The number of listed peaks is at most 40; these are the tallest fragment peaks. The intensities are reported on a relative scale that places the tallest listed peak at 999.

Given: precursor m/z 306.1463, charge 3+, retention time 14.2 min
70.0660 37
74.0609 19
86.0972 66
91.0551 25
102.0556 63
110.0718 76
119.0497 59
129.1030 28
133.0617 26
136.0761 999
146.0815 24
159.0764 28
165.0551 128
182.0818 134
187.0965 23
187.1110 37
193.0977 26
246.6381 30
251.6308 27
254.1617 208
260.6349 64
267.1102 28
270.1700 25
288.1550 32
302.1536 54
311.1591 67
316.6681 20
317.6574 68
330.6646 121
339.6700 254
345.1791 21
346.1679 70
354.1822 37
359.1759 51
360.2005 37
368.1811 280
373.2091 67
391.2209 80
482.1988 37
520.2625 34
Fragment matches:
m/z 70.07: immonium P
m/z 74.06: immonium T
m/z 102.06: immonium E
m/z 110.07: immonium H
m/z 136.08: immonium Y
m/z 159.08: TG internal
m/z 182.08: y1
m/z 187.11: b3-18^2
m/z 251.63: b4-18^2
m/z 254.16: b2
m/z 260.63: b4^2
m/z 267.11: HE internal
m/z 302.15: b5-18^2
m/z 311.16: b5^2
m/z 330.66: b6-18^2
m/z 339.67: b6^2
m/z 359.18: b7-18^2
m/z 368.18: b7^2
m/z 373.21: b3-18
m/z 391.22: b3
m/z 520.26: b4
Top hit: RPHETGGY - fairly confident
PTMs: none
Error: -3.1 ppm
Matched intensity: 78%
From protein: Fibronectin (FN1, P02751)
Protein positions: 156-163
Protein's organism: Homo sapiens
Precursor neutral mass: 915.417 Da

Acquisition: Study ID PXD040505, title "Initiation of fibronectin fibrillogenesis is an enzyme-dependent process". Taxon: Homo sapiens. Digested with trypsin. Fragmentation was done with HCD.